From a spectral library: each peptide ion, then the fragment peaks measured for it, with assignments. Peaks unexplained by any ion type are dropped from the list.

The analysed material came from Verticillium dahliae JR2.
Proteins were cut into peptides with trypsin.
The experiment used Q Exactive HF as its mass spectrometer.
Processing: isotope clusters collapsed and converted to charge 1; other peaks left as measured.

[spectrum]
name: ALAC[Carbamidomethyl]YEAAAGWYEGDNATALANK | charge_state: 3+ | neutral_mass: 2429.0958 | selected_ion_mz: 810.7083
# mz,rel_int,annotation
185.128,42,b2+
244.129,8,y2-NH3+
256.165,17,b3+
261.155,58,y2+
332.193,68,y3+
364.148,14,int YEA
416.195,10,b4+
445.276,48,y4+
453.141,15,int C[Carbamidomethyl]YE
516.315,41,y5+
524.179,15,int AC[Carbamidomethyl]YE
617.362,39,y6+
688.395,15,y7+
708.295,18,b6+
779.335,17,b7+
802.433,23,y8+
850.375,32,b8+
917.462,7,y9+
921.415,11,b9+
926.435,5,y18++
960.422,6,b10-H2O+
974.489,100,y10+
978.428,26,b10+
1085.514,17,y11-H2O+
1103.526,62,y11+
1164.523,13,b11+
1266.594,28,y12+
Estimated confidence: very strong, 99%

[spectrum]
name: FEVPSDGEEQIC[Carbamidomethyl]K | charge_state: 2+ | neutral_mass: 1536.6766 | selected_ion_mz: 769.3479
# mz,rel_int,annotation
120.081,23,imm F
130.086,2,y1-NH3+
133.044,2,imm C(cam)
147.113,3,y1+
157.097,8,int PS-CO
185.092,3,int PS
249.124,50,a2+
277.118,100,b2+
300.119,3,int PSD
307.144,12,y2+
376.186,2,b3+
420.226,2,y3+
486.184,3,int PSDGE
548.290,3,y4+
677.326,3,y5+
863.388,6,y7+
978.412,6,y8+
1065.451,8,y9+
1162.505,25,y10+
Estimated confidence: very strong, 99%

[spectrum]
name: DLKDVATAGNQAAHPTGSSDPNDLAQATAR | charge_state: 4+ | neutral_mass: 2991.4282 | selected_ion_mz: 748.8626
# mz,rel_int,annotation
212.103,14,int PN
229.120,3,b2+
244.130,2,int KD
246.156,6,y2+
273.652,1,y5++
286.140,1,int DVA
327.129,44,int DPN
339.203,1,b3-H2O+
343.160,2,int NDL
343.198,3,int KDV
347.203,14,y3+
357.213,3,b3+
401.216,1,y4-NH3+
414.234,4,int KDVA
418.240,36,y4+
440.216,3,int PNDL
442.155,2,int DPND
454.228,3,b4-H2O+
472.239,14,b4+
520.263,2,y10-NH3++
528.289,7,y5-H2O+
545.222,15,int PTGSSD
546.299,53,y5+
571.306,15,b5+
600.310,7,y6-NH3+
617.336,100,y6+
642.343,10,b6+
725.381,3,b7-H2O+
730.421,26,y7+
743.402,5,b7+
796.418,2,b8-H2O+
814.437,4,b8+
845.447,23,y8+
911.447,1,b19++
941.467,2,y9-H2O+
959.492,6,y9+
959.949,3,b20-H2O++
1039.501,2,y10-NH3+
1056.546,7,y10+
1113.540,1,b11+
1132.018,2,b23++
1132.511,5,b23++ isotope
1255.624,1,b13+
1392.692,6,b14+
1936.897,43,b20+
Estimated confidence: very strong, 99%

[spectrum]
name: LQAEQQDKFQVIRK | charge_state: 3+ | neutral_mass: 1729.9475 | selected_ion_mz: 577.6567
# mz,rel_int,annotation
120.081,10,imm F
129.102,84,y1-H2O+
214.153,12,a2+
225.123,49,b2-NH3+
242.150,100,b2+
303.214,35,y2+
329.145,35,int QAE
416.296,40,y3+
515.362,43,y4+
636.854,11,y10-NH3++
643.424,40,y5+
790.493,62,y6+
918.585,27,y7+
1033.608,27,y8+
1161.677,8,y9+
1489.812,61,y12+
Estimated confidence: very strong, 99%